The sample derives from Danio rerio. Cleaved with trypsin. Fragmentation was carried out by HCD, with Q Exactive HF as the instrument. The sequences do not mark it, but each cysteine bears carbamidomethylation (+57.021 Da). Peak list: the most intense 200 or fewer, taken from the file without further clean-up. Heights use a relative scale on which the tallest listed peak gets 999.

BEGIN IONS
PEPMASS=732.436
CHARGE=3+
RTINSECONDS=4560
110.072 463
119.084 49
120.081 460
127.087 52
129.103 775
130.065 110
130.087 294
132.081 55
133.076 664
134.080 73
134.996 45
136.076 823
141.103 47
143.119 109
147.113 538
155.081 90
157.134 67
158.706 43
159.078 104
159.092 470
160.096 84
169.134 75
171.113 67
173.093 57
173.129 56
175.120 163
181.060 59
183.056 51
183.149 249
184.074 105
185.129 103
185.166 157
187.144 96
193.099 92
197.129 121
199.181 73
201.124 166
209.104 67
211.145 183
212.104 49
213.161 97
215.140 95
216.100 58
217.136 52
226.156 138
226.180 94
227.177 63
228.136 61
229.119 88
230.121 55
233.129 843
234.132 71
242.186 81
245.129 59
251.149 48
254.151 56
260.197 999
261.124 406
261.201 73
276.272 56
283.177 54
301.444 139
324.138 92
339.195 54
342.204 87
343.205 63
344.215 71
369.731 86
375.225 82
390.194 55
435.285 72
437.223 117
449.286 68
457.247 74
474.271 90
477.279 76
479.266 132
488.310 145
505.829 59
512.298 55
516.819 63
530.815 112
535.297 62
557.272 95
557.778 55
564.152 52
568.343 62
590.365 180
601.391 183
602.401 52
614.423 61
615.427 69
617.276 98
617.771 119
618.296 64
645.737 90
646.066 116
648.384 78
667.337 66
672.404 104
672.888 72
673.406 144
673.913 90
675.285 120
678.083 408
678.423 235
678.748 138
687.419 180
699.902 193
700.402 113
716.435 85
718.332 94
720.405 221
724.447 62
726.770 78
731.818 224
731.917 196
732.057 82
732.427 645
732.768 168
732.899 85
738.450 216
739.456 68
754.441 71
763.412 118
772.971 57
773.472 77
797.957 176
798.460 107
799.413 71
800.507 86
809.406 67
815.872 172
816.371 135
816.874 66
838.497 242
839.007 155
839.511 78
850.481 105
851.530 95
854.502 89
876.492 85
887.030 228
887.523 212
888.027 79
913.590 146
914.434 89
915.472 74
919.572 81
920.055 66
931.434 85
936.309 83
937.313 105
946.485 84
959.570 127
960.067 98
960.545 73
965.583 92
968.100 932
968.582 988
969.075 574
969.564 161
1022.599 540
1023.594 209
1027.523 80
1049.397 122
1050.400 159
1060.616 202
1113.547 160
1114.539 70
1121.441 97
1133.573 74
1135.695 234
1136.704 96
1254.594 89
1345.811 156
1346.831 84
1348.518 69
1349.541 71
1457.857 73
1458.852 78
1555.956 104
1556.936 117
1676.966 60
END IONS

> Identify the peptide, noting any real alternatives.
  YPPGPKPLPLLGNLHILDLK: secure

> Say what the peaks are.
immonium H	110.072
PG-CO internal	127.087
y1-H2O	129.103
y1-NH3	130.087
immonium Y	136.076
LG-CO internal	143.119
y1	147.113
PG internal	155.081
LG internal	171.113
PL-CO internal	183.149
LL-CO internal	199.181
LD-CO internal	201.124
PL internal	211.145
PK internal	226.156
LL internal	227.177
NL internal	228.136
LD internal	229.119
a2	233.129
a2 isotope	234.132
y2-H2O	242.186
LH internal	251.149
y2	260.197
b2	261.124
y2 isotope	261.201
GPK internal	283.177
ILD internal	342.204
y6^2	369.731
y3	375.225
b9^2	474.271
PPGPK internal	477.279
y4	488.310
b10^2	530.815
y10^2	568.343
PGPKPL internal	590.365
y5	601.391
b13^2	672.888
y12^2	673.406
y12^2 isotope	673.913
y19^3	678.083
y19^3 isotope	678.423
precursor-NH3^3	726.770
y6	738.450
y6 isotope	739.456
b15^2	797.957
b15^2 isotope	798.460
b8	850.481
y7	851.530
b16^2	854.502
y17^2	919.572
y18-NH3^2	959.570
y18-NH3^2 isotope	960.067
y8	965.583
y18^2	968.100
y9	1022.599
y9 isotope	1023.594
b10	1060.616
y10	1135.695
y10 isotope	1136.704
y12	1345.811
b14	1457.857
b14 isotope	1458.852
y14	1555.956